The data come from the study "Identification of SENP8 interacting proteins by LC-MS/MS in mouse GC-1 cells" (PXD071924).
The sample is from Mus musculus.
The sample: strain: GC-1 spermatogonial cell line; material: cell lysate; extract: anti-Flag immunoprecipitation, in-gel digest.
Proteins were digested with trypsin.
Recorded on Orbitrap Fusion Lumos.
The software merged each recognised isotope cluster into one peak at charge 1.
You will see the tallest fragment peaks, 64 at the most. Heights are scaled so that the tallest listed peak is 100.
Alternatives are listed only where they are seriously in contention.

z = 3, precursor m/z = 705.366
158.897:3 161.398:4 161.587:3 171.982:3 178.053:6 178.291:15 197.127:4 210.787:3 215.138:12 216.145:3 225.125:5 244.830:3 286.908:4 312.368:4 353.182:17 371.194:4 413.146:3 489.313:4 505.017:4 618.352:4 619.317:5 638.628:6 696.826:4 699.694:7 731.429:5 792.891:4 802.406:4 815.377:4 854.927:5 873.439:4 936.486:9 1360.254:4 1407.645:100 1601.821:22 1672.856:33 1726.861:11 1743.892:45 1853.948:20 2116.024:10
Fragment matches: 215.138 a2; 225.125 b2-H2O; 353.182 b3-H2O; 371.194 b3; 489.313 y4; 618.352 y5; 699.694 p-NH3³⁺; 731.429 y6; 792.891 y13-NH3²⁺; 936.486 y16²⁺; 1601.821 y13; 1672.856 y14; 1726.861 y15-NH3; 1743.892 y15; 1853.948 y16-H2O
Assignment: ELQAANENKQQELESVRK (90%)
Modifications: none
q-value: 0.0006
Source protein: Switch-associated protein 70 (Swap70, Q6A028)
Organism: Mus musculus
Order not shown by the fragments: E1-L2, N6-E12, S15-K18